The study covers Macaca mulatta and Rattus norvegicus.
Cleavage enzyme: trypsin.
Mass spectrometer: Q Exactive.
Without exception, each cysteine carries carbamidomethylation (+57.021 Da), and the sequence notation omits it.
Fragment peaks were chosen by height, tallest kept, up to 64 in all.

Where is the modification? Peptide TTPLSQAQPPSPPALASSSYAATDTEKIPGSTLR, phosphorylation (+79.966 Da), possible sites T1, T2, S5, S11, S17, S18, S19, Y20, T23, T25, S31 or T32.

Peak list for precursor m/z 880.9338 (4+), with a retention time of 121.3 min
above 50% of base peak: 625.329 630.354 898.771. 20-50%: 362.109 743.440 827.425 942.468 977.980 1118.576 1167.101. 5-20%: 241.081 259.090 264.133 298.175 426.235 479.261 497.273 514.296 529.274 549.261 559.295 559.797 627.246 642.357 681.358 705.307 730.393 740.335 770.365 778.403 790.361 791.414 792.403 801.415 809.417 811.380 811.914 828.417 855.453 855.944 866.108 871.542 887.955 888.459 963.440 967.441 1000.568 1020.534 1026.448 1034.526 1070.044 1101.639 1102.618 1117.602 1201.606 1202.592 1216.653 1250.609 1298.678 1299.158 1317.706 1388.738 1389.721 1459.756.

Modification at S11 explains b8 at 827.425 and y26^3 at 898.771; modification at S5 does not. It is S11, and not S17, that fits y19^2 at 977.980, y22^2 at 1118.576 and y23^2 at 1167.101. Supporting ion data: y19^2 at 977.980, y22^2 at 1118.576 and y23^2 at 1167.101. Fit: S11, not S18. The peptide is TTPLSQAQPPS(+79.97)PPALASSSYAATDTEKIPGSTLR; the site is S11.

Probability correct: 95%
Annotation:
PLS internal	298.175
PPS(+79.97) internal	362.109
PLSQ internal	426.235
PLSQA internal	497.273
PLSQAQ internal	625.329
y6	630.354
b7-H2O	681.358
y14^2	730.393
y7	743.440
y23^3	778.403
b8-H2O	809.417
y15^2	811.914
b8	827.425
y16^2	855.453
y8	871.542
y26^3	898.771
y18^2	942.468
y19^2	977.980
y9	1000.568
y20^2	1034.526
y21^2	1070.044
y10	1101.639
y22^2	1118.576
y23^2	1167.101
y24-H3PO4^2	1201.606
y11	1216.653
y24^2	1250.609
y26-H3PO4^2	1298.678
y12	1317.706
y13	1388.738
y14	1459.756